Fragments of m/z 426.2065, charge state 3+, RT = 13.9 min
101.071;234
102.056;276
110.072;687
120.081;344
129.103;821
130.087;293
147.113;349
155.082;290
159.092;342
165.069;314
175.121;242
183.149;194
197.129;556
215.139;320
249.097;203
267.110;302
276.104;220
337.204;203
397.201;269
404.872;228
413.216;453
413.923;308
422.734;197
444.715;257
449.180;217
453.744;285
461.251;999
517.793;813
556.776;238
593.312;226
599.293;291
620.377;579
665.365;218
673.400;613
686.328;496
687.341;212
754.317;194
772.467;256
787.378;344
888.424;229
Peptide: M[+15.9949]QITTSWHEK - confident
Modifications: oxidation on M1; Matched intensity: 41%; Peptide ends: one end was not made by the enzyme
Annotation: {"imm(Q)": 101.071, "imm(E)": 102.056, "imm(H)": 110.072, "y1-H2O": 129.103, "y1-NH3": 130.087, "y1": 147.113, "imm(W)": 159.092, "b2": 276.104, "parent-CH4SO 3+": 404.872, "y3": 413.216, "y7 2+": 444.715, "y9-NH3 2+": 556.776, "y4": 599.293, "y5": 686.328, "y6": 787.378, "y7": 888.424}

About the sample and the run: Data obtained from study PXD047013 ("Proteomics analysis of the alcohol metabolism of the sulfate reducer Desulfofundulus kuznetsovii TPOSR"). The specimen is from Desulfofundulus sp. TPOSR. Conditions of this sample: strain: TPOSR (DSM 110707); genome: GCF_011393055.1; material: cells; treatment: lactate (20 mM) as electron donor; time: mid-exponential phase. Proteins were proteolysed with trypsin. Spectra were acquired by HCD fragmentation; the instrument was Orbitrap Exploris 480.